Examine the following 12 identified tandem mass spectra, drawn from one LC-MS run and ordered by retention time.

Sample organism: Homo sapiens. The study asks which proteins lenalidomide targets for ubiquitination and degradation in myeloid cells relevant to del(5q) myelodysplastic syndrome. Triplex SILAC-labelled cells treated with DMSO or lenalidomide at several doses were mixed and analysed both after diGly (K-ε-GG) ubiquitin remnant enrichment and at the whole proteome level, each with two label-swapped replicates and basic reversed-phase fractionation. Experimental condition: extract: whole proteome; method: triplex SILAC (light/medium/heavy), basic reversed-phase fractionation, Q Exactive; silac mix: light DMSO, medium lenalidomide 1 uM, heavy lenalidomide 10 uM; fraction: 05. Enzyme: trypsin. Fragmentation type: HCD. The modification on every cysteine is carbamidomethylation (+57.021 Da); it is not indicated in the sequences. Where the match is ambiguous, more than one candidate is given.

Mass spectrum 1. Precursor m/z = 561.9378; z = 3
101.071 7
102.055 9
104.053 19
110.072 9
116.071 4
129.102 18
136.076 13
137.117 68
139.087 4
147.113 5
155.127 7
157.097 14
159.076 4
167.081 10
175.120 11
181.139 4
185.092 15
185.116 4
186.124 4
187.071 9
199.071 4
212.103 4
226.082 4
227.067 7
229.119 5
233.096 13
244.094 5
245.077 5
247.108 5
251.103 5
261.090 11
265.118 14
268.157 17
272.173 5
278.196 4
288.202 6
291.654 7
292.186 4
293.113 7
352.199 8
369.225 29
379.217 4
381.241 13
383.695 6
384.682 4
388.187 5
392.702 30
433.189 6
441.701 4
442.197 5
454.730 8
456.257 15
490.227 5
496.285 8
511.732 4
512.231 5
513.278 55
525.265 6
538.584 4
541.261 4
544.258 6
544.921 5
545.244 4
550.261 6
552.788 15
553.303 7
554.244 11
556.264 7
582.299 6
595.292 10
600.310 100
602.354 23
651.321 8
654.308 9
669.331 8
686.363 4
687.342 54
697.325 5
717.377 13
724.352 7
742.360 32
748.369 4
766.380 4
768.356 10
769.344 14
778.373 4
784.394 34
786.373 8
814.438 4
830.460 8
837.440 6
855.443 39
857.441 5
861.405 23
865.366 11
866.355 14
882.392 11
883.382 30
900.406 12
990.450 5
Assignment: QN(+0.98)GKLEDNPSSGSPPR [very high, 99%]
Mods: deamidation on N2 | Molecular formula: C68H110N22O28 | Bonds covered: 10 of 15
Explained peaks: 175.120 y1, 272.173 y2, 369.225 y3, 185.116 y3²⁺, 456.257 y4, 513.278 y5, 600.310 y6, 687.342 y7, 784.394 y8, 392.702 y8²⁺, 778.373 y15²⁺, 244.094 b2, 900.406 b8, 352.199 y3-NH3, 582.299 y6-H2O, 291.654 y6-H2O²⁺, 669.331 y7-H2O, 766.380 y8-H2O, 383.695 y8-H2O²⁺, 226.082 b2-H2O, 227.067 b2-NH3, 525.265 b5-NH3, 654.308 b6-NH3, 768.356 b7-H2O, 769.344 b7-NH3, 384.682 b7-H2O²⁺, 882.392 b8-H2O, 883.382 b8-NH3, 441.701 b8-H2O²⁺, 442.197 b8-NH3²⁺, 490.227 b9-H2O²⁺, 101.071 a1, 556.264 p-NH3³⁺, 157.097 int. PS-CO, 167.081 int. PS-H2O, 185.092 int. PS, 186.124 int. GK, 212.103 int. NP, 245.077 int. ED, 102.055 immonium E

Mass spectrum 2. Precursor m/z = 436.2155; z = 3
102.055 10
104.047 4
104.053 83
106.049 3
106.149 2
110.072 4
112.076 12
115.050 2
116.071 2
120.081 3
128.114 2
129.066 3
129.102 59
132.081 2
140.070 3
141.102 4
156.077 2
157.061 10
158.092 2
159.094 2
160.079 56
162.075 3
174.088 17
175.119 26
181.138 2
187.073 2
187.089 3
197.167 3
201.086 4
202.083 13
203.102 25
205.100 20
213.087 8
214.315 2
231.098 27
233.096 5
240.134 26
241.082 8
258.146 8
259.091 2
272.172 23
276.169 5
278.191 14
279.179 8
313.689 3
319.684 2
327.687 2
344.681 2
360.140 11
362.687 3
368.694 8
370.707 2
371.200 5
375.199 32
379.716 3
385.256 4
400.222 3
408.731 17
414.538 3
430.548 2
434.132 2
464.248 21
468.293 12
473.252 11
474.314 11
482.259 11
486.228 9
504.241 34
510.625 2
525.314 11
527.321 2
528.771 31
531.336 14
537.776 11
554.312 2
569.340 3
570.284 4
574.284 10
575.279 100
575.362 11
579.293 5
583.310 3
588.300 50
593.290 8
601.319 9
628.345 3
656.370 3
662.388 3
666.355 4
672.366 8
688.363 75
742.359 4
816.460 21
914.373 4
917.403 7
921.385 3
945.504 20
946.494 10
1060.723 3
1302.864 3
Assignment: MTEEKLAEAER [very high, 99%]
Mods: none | Molecular formula: C53H91N15O21S | Bonds covered: 9 of 10
Explained peaks: 175.119 y1, 375.199 y3, 504.241 y4, 575.279 y5, 688.363 y6, 344.681 y6²⁺, 816.460 y7, 408.731 y7²⁺, 945.504 y8, 473.252 y8²⁺, 537.776 y9²⁺, 588.300 y10²⁺, 233.096 b2, 158.092 y1-NH3, 486.228 y4-H2O, 400.222 y7-NH3²⁺, 464.248 y8-H2O²⁺, 528.771 y9-H2O²⁺, 579.293 y10-H2O²⁺, 205.100 a2, 201.086 int. AE, 203.102 int. TE-CO, 213.087 int. TE-H2O, 231.098 int. TE, 240.134 int. EK-H2O, 241.082 int. EE-H2O, 258.146 int. EK, 259.091 int. EE, 360.140 int. TEE, 102.055 immonium E, 104.053 immonium M

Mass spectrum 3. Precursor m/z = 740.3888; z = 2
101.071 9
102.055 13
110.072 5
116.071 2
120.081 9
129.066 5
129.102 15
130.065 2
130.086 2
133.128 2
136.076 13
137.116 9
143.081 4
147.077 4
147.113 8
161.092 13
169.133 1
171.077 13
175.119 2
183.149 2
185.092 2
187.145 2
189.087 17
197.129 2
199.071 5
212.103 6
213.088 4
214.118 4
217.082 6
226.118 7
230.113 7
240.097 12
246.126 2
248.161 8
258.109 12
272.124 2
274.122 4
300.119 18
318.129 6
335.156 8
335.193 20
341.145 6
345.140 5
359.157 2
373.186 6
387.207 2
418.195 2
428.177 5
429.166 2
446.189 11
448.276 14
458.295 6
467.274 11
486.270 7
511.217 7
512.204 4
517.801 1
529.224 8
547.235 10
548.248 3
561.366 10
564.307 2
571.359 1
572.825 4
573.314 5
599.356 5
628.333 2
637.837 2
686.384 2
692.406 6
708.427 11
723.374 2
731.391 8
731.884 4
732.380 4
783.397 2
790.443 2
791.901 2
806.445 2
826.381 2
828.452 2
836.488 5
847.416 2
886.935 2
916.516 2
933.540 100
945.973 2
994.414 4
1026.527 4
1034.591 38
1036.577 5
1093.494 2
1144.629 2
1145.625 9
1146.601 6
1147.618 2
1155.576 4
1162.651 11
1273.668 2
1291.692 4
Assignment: TSEQTPQFLLSTK [very high, 99%]
Mods: none | Molecular formula: C65H106N16O23 | Bonds covered: 11 of 12
Explained peaks: 147.113 y1, 248.161 y2, 335.193 y3, 448.276 y4, 561.366 y5, 708.427 y6, 836.488 y7, 933.540 y8, 467.274 y8²⁺, 1034.591 y9, 517.801 y9²⁺, 1162.651 y10, 1291.692 y11, 189.087 b2, 318.129 b3, 446.189 b4, 547.235 b5, 129.102 y1-H2O, 130.086 y1-NH3, 916.516 y8-NH3, 1144.629 y10-H2O, 1145.625 y10-NH3, 572.825 y10-H2O²⁺, 573.314 y10-NH3²⁺, 637.837 y11-NH3²⁺, 171.077 b2-H2O, 300.119 b3-H2O, 428.177 b4-H2O, 429.166 b4-NH3, 529.224 b5-H2O, 161.092 a2, 418.195 a4, 199.071 int. SE-H2O, 212.103 int. QT-H2O, 217.082 int. SE, 226.118 int. PQ, 230.113 int. QT, 240.097 int. EQ-H2O, 258.109 int. EQ, 341.145 int. EQT-H2O, 345.140 int. SEQ, 359.157 int. EQT, 373.186 int. PQF, 486.270 int. PQFL, 599.356 int. PQFLL, 686.384 int. PQFLLS, 101.071 immonium Q, 102.055 immonium E, 120.081 immonium F
Probably co-isolated: KVEKIDDFKAEDFQIEGYNPHPTIK, charge 4, m/z 741.13; its peaks: 458.295 y4, 692.406 y6, 828.452 b7, 1155.576 y10

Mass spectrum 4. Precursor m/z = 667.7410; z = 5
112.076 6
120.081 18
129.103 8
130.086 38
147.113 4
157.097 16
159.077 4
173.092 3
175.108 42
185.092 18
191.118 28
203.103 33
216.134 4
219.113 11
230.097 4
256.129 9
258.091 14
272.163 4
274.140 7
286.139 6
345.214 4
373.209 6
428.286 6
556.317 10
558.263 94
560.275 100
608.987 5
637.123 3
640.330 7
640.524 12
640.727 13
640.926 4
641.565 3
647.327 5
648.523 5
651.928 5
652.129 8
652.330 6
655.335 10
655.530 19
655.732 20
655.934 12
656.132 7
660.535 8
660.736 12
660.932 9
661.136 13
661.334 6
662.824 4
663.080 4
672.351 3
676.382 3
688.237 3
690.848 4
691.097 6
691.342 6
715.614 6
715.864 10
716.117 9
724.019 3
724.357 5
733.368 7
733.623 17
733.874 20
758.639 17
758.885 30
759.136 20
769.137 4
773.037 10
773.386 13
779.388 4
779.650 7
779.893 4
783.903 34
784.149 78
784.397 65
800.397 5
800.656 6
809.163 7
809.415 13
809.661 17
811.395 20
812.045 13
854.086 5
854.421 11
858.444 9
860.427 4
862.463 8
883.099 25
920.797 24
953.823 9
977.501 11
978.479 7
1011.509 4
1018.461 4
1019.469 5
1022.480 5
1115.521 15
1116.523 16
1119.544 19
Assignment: TTTTAVISKDFTEDRIWLNGREEDVGQPR [high, 90%]
Mods: none | Molecular formula: C143H228N42O50 | Bonds covered: 13 of 28
Explained peaks: 556.317 y5, 800.397 y7, 608.987 y15³⁺, 647.327 y16³⁺, 724.019 y18³⁺, 773.037 y19³⁺, 811.395 y20³⁺, 854.086 y21³⁺, 883.099 y22³⁺, 920.797 y23³⁺, 953.823 y24³⁺, 977.501 y25³⁺, 203.103 b2, 185.092 b2-H2O, 286.139 b3-H2O, 175.108 a2, 120.081 immonium F, 724.357 y18³⁺ M+1, 854.421 y21³⁺ M+1

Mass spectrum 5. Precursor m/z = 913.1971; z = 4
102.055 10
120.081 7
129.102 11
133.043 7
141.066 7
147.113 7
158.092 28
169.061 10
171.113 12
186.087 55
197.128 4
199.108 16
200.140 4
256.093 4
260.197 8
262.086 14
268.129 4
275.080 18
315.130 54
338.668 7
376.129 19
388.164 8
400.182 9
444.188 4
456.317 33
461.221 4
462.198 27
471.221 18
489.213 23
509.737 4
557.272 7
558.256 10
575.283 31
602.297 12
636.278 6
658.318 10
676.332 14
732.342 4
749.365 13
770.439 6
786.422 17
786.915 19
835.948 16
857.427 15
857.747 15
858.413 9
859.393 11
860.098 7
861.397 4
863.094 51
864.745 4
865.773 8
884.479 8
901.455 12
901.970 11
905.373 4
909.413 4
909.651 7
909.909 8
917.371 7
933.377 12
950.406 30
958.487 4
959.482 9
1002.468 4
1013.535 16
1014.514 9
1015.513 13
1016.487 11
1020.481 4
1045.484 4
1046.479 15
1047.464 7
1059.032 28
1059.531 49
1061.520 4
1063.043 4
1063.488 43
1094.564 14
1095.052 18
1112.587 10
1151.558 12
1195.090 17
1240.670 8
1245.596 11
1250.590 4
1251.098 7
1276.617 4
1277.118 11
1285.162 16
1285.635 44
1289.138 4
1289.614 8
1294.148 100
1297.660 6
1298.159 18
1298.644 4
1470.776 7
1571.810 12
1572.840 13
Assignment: NAEFLTCNIPTSNASNNMVTTEKVENGQEPVIK [very high, 99%]
Mods: only the fixed ones | Molecular formula: C153H249N43O56S2 | Bonds covered: 26 of 32
Explained peaks: 147.113 y1, 260.197 y2, 456.317 y4, 770.439 y7, 884.479 y8, 1013.535 y9, 1112.587 y10, 1240.670 y11, 1470.776 y13, 1571.810 y14, 786.422 y14²⁺, 835.948 y15²⁺, 901.455 y16²⁺, 958.487 y17²⁺, 1015.513 y18²⁺, 1059.032 y19²⁺, 1094.564 y20²⁺, 1151.558 y21²⁺, 1195.090 y22²⁺, 1245.596 y23²⁺, 1294.148 y24²⁺, 863.094 y24³⁺, 186.087 b2, 315.130 b3, 462.198 b4, 575.283 b5, 676.332 b6, 950.406 b8, 1063.488 b9, 129.102 y1-H2O, 1285.635 y24-NH3²⁺, 169.061 b2-NH3, 444.188 b4-H2O, 557.272 b5-H2O, 558.256 b5-NH3, 658.318 b6-H2O, 933.377 b8-NH3, 1045.484 b9-H2O, 1046.479 b9-NH3, 158.092 a2, 171.113 int. PT-CO, 197.128 int. PV, 199.108 int. PT, 262.086 int. TC, 275.080 int. CN, 376.129 int. TCN, 388.164 int. CNI, 400.182 int. PTSN, 471.221 int. PTSNA, 489.213 int. LTCN, 102.055 immonium E, 120.081 immonium F, 133.043 immonium C(cam), 1059.531 y19²⁺ M+1

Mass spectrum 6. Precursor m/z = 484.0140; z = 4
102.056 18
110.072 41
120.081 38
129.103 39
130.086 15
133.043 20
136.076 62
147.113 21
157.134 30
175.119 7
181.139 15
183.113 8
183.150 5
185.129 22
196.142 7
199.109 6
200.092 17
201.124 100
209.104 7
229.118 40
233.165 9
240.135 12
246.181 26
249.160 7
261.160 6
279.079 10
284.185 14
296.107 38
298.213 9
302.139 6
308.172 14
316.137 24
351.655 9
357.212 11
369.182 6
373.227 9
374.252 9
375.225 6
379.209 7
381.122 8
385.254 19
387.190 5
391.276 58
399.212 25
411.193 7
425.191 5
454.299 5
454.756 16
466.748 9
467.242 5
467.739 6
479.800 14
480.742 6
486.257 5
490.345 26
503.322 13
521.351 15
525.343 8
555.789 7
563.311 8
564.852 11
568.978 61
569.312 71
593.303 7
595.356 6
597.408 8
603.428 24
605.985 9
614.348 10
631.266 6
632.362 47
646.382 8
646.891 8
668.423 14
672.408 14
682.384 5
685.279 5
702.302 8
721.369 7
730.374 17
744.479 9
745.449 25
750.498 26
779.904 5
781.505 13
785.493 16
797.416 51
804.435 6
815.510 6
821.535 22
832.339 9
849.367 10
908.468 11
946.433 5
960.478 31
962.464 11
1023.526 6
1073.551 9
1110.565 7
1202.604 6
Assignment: VEPDRLLSDYIEKEVK [very high, 99%]
Mods: none | Molecular formula: C86H141N21O29 | Bonds covered: 10 of 15
Explained peaks: 147.113 y1, 246.181 y2, 375.225 y3, 503.322 y4, 632.362 y5, 745.449 y6, 373.227 y6²⁺, 454.756 y7²⁺, 1110.565 y9, 555.789 y9²⁺, 804.435 y13²⁺, 568.978 y14³⁺, 229.118 b2, 779.904 b13²⁺, 129.103 y1-H2O, 130.086 y1-NH3, 357.212 y3-H2O, 614.348 y5-H2O, 308.172 y5-NH3²⁺, 201.124 a2, 387.190 int. EKE, 486.257 int. EKEV, 595.356 int. PDRLL, 682.384 int. PDRLLS, 102.056 immonium E, 136.076 immonium Y, 569.312 y14³⁺ M+1
Probably co-isolated: CYGLHAFIVPIR, charge 3, m/z 482.60; its peaks: 175.119 y1, 381.122 b3, 385.254 y3, 597.408 y5, 631.266 b5, 702.302 b6, 744.479 y6, 815.510 y7, 849.367 b7

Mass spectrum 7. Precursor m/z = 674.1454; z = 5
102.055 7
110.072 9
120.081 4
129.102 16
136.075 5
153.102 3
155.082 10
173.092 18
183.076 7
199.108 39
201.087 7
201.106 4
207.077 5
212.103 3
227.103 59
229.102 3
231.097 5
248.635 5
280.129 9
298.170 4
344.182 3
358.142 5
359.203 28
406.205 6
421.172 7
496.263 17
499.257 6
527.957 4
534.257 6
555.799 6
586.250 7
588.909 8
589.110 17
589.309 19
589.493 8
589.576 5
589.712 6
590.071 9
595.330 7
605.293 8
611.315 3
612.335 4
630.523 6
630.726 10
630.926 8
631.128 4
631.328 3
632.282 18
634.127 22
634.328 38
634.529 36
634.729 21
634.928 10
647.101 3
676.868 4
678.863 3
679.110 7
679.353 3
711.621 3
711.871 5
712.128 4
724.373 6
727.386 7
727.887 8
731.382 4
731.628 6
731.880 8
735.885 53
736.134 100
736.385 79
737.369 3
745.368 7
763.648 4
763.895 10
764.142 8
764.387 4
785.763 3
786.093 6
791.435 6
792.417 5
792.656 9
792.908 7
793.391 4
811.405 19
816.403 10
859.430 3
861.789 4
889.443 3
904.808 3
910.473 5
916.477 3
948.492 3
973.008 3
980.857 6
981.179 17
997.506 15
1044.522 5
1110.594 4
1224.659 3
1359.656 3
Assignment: EAPEPMELDGPKGTGYIKTELISVSEVHPSR [very high, 99%]
Mods: none | Molecular formula: C147H236N38O50S | Bonds covered: 17 of 30
Explained peaks: 359.203 y3, 496.263 y4, 248.635 y4²⁺, 595.330 y5, 298.170 y5²⁺, 724.373 y6, 811.405 y7, 406.205 y7²⁺, 910.473 y8, 997.506 y9, 499.257 y9²⁺, 1110.594 y10, 555.799 y10²⁺, 612.335 y11²⁺, 676.868 y12²⁺, 727.386 y13²⁺, 791.435 y14²⁺, 527.957 y14³⁺, 785.763 y22³⁺, 861.789 y24³⁺, 904.808 y25³⁺, 948.492 y26³⁺, 634.127 y29⁵⁺, 201.087 b2, 793.391 y7-H2O, 183.076 b2-H2O, 280.129 b3-H2O, 102.055 a1, 173.092 a2, 344.182 int. TEL, 358.142 int. EPM, 586.250 int. PMELD, 110.072 immonium H, 136.075 immonium Y, 634.328 y29⁵⁺ M+1, 634.529 y29⁵⁺ M+2, 634.729 y29⁵⁺ M+3, 727.887 y13²⁺ M+1, 786.093 y22³⁺ M+1

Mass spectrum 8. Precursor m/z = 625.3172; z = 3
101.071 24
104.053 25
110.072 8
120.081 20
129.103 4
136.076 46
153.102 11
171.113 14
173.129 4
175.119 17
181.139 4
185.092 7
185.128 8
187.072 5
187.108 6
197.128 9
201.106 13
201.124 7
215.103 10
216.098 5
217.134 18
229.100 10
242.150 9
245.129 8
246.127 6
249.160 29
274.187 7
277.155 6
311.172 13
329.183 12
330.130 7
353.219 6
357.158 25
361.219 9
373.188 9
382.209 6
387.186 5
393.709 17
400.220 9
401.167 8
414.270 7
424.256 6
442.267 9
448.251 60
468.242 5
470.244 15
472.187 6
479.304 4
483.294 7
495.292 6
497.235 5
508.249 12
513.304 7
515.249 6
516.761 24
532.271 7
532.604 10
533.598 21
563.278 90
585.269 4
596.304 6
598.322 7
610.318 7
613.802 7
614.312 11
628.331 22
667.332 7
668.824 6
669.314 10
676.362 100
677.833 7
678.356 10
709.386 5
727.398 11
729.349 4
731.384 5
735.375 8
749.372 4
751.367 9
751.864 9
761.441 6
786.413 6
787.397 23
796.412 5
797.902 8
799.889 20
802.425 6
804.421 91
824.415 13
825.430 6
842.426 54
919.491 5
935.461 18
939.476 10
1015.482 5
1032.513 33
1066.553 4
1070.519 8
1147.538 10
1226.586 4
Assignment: IGASLADVDPMQLDSSVR [very high, 99%]
Mods: none | Molecular formula: C78H132N22O29S | Bonds covered: 16 of 17
Explained peaks: 175.119 y1, 274.187 y2, 361.219 y3, 448.251 y4, 563.278 y5, 676.362 y6, 804.421 y7, 935.461 y8, 1032.513 y9, 516.761 y9²⁺, 1147.538 y10, 171.113 b2, 242.150 b3, 329.183 b4, 442.267 b5, 513.304 b6, 628.331 b7, 727.398 b8, 842.426 b9, 939.476 b10, 1070.519 b11, 786.413 y7-H2O, 787.397 y7-NH3, 393.709 y7-H2O²⁺, 1015.482 y9-NH3, 508.249 y9-NH3²⁺, 153.102 b2-H2O, 311.172 b4-H2O, 424.256 b5-H2O, 495.292 b6-H2O, 610.318 b7-H2O, 709.386 b8-H2O, 824.415 b9-H2O, 414.270 a5, 173.129 int. SL-CO, 185.128 int. LA, 187.072 int. AD, 187.108 int. SV, 201.106 int. PM-CO, 201.124 int. SL, 215.103 int. DV, 216.098 int. GAS, 229.100 int. PM, 330.130 int. DVD, 357.158 int. PMQ, 373.188 int. MQL, 387.186 int. SLAD, 401.167 int. ADVD, 470.244 int. PMQL, 472.187 int. DPMQ, 585.269 int. PMQLD, 101.071 immonium Q, 104.053 immonium M

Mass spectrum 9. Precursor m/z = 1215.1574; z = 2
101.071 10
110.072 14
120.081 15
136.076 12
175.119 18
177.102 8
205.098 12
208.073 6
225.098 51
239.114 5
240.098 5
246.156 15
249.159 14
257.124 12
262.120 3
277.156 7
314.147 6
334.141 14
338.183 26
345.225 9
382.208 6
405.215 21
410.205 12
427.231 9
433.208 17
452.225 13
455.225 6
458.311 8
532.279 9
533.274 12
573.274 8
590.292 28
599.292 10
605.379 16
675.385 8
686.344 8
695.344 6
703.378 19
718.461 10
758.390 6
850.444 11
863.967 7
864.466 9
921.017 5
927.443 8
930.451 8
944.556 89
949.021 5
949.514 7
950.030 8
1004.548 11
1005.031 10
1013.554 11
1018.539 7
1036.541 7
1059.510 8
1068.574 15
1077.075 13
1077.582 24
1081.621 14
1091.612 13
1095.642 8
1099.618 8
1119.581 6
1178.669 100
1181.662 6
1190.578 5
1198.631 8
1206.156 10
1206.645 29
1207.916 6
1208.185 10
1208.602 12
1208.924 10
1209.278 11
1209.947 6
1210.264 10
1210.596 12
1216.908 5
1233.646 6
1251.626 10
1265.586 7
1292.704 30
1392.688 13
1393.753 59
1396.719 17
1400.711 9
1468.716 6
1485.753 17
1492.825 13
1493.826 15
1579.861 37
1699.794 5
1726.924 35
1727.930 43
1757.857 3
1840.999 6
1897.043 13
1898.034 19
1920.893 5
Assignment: YIQQGIFSVTNPHPEIFLVAR [very high, 99%]
Mods: none | Molecular formula: C114H173N29O30 | Bonds covered: 18 of 20
Explained peaks: 175.119 y1, 246.156 y2, 345.225 y3, 458.311 y4, 605.379 y5, 718.461 y6, 944.556 y8, 1081.621 y9, 1178.669 y10, 1292.704 y11, 1393.753 y12, 1492.825 y13, 1579.861 y14, 1726.924 y15, 863.967 y15²⁺, 1897.043 y17, 949.021 y17²⁺, 1077.075 y19²⁺, 277.156 b2, 405.215 b3, 533.274 b4, 590.292 b5, 703.378 b6, 850.444 b7, 1036.541 b9, 1251.626 b11, 1485.753 b13, 1004.548 y18-NH3²⁺, 1068.574 y19-NH3²⁺, 573.274 b5-NH3, 686.344 b6-NH3, 1018.539 b9-H2O, 1119.581 b10-H2O, 1233.646 b11-H2O, 1468.716 b13-NH3, 249.159 a2, 675.385 a6, 1206.156 p-H2O²⁺, 1206.645 p-NH3²⁺, 257.124 int. QQ, 314.147 int. QQG, 427.231 int. IQQG, 101.071 immonium Q, 110.072 immonium H, 120.081 immonium F, 136.076 immonium Y, 864.466 y15²⁺ M+1, 949.514 y17²⁺ M+1, 1077.582 y19²⁺ M+1, 1493.826 y13 M+1, 1727.930 y15 M+1, 1898.034 y17 M+1

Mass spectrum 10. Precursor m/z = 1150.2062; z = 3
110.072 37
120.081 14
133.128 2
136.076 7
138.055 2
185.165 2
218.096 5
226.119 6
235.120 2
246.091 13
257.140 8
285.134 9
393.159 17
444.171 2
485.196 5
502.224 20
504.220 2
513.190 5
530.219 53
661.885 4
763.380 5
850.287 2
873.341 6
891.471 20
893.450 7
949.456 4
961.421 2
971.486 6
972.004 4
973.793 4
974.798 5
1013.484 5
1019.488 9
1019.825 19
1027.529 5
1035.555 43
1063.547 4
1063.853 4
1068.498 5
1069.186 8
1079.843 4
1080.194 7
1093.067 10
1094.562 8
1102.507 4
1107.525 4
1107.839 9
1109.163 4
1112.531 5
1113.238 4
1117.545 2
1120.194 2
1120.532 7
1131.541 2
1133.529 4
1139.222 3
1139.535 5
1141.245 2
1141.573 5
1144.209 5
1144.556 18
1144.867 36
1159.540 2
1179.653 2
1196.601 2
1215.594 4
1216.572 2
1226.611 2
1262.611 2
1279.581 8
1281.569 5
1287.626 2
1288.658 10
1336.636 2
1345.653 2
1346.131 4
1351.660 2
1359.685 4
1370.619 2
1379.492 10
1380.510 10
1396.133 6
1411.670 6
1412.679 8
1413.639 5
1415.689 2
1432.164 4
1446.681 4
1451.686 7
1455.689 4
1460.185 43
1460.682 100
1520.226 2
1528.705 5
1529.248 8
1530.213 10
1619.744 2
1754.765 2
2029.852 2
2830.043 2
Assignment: NMFHPMDFEDDPLVLNEIREDLRVECSK [high, 90%]
Mods: only the fixed ones | Molecular formula: C148H230N40O49S3 | Bonds covered: 9 of 27
Explained peaks: 891.471 y7, 1035.555 y17²⁺, 1093.067 y18²⁺, 1288.658 y21²⁺, 1346.131 y22²⁺, 1411.670 y23²⁺, 1460.185 y24²⁺, 1528.705 y25²⁺, 1019.488 y25³⁺, 246.091 b2, 393.159 b3, 530.219 b4, 873.341 b7, 1379.492 b11, 1279.581 b21²⁺, 1117.545 y9-H2O, 1141.573 y19-H2O²⁺, 1451.686 y24-NH3²⁺, 1520.226 y25-NH3²⁺, 513.190 b4-NH3, 218.096 a2, 502.224 a4, 1144.209 p-H2O³⁺, 110.072 immonium H, 120.081 immonium F, 1019.825 y25³⁺ M+1, 1460.682 y24²⁺ M+1

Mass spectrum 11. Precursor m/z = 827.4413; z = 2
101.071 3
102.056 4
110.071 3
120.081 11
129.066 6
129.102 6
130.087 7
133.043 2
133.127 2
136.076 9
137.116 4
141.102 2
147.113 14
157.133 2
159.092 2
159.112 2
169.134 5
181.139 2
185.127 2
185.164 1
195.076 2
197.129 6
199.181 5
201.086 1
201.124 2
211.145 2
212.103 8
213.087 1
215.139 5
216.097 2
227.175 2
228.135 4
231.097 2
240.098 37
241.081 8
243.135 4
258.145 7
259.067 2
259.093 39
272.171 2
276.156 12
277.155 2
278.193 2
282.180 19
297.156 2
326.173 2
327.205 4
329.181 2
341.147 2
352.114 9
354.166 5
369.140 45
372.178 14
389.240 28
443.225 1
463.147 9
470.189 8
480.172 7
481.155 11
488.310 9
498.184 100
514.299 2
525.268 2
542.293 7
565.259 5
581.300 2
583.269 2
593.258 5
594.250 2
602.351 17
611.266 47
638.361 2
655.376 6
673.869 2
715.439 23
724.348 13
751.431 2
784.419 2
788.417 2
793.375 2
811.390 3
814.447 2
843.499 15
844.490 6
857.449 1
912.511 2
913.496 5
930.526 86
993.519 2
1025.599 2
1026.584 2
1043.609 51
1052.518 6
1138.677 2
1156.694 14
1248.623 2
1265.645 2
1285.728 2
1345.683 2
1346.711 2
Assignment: (-17.03)-QQEELLSQLNVLEK [very high, 99%]
Mods: cyclisation to pyroglutamate on the N-terminus | Molecular formula: C72H120N18O26 | Bonds covered: 12 of 13
Explained peaks: 147.113 y1, 276.156 y2, 389.240 y3, 488.310 y4, 602.351 y5, 715.439 y6, 843.499 y7, 930.526 y8, 1043.609 y9, 1156.694 y10, 1285.728 y11, 240.098 b2, 369.140 b3, 498.184 b4, 611.266 b5, 724.348 b6, 811.390 b7, 1052.518 b9, 1265.645 b11, 129.102 y1-H2O, 130.087 y1-NH3, 258.145 y2-H2O, 912.511 y8-H2O, 913.496 y8-NH3, 1025.599 y9-H2O, 1026.584 y9-NH3, 1138.677 y10-H2O, 352.114 b3-NH3, 480.172 b4-H2O, 481.155 b4-NH3, 593.258 b5-H2O, 793.375 b7-H2O, 1248.623 b11-NH3, 212.103 a2, 341.147 a3, 470.189 a4, 583.269 a5, 199.181 int. LL-CO, 201.124 int. LS, 215.139 int. EL-CO, 216.097 int. SQ, 227.175 int. LL, 228.135 int. LN, 231.097 int. EE-CO, 241.081 int. EE-H2O, 243.135 int. EL, 259.093 int. EE, 327.205 int. LNV, 329.181 int. LSQ, 354.166 int. EEL-H2O, 372.178 int. EEL, 443.225 int. SQLN, 101.071 immonium Q, 102.056 immonium E

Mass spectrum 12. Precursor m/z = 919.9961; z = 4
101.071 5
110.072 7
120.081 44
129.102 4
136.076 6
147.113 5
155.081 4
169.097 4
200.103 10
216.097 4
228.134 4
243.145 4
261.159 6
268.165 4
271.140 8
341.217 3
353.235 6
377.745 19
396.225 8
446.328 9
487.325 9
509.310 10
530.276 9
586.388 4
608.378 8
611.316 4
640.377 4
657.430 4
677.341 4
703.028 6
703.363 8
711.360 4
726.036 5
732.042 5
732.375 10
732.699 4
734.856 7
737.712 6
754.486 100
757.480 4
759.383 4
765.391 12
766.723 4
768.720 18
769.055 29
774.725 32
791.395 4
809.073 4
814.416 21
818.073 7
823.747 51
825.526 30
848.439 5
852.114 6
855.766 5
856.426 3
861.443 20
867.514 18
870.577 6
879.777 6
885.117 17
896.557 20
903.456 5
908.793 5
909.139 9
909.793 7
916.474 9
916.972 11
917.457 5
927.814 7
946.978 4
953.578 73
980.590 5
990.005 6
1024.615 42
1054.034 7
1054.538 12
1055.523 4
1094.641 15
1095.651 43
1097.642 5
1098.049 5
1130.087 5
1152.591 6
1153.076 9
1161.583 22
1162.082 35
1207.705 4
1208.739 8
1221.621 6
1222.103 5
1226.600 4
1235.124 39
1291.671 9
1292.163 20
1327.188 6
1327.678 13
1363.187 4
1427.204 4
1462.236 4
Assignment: (+42.01)-MLSRPKPGESEVDLLHFQSQFLAAGAAPAVQLVK [very high, 99%]
Mods: acetylation on the N-terminus | Molecular formula: C166H266N44O48S | Bonds covered: 20 of 33
Explained peaks: 147.113 y1, 487.325 y4, 586.388 y5, 657.430 y6, 754.486 y7, 377.745 y7²⁺, 825.526 y8, 896.557 y9, 953.578 y10, 1024.615 y11, 1095.651 y12, 1208.739 y13, 530.276 b4, 677.341 b12²⁺, 734.856 b13²⁺, 791.395 b14²⁺, 916.474 b16²⁺, 611.316 b16³⁺, 990.005 b17²⁺, 1054.034 b18²⁺, 703.028 b18³⁺, 732.042 b19³⁺, 1161.583 b20²⁺, 774.725 b20³⁺, 1235.124 b21²⁺, 823.747 b21³⁺, 1291.671 b22²⁺, 861.443 b22³⁺, 1327.188 b23²⁺, 885.117 b23³⁺, 908.793 b24³⁺, 927.814 b25³⁺, 1462.236 b27²⁺, 129.102 y1-H2O, 1152.591 b20-H2O²⁺, 1153.076 b20-NH3²⁺, 1226.600 b21-NH3²⁺, 155.081 int. PG, 169.097 int. AP, 200.103 int. AAG, 216.097 int. QS, 228.134 int. VQ, 261.159 int. FL, 268.165 int. PAV, 271.140 int. AAGA, 341.217 int. VQL, 396.225 int. PAVQ, 509.310 int. PAVQL, 608.378 int. PAVQLV, 101.071 immonium Q, 110.072 immonium H, 120.081 immonium F, 703.363 b18³⁺ M+1, 732.375 b19³⁺ M+1, 916.972 b16²⁺ M+1, 1054.538 b18²⁺ M+1, 1162.082 b20²⁺ M+1, 1292.163 b22²⁺ M+1, 1327.678 b23²⁺ M+1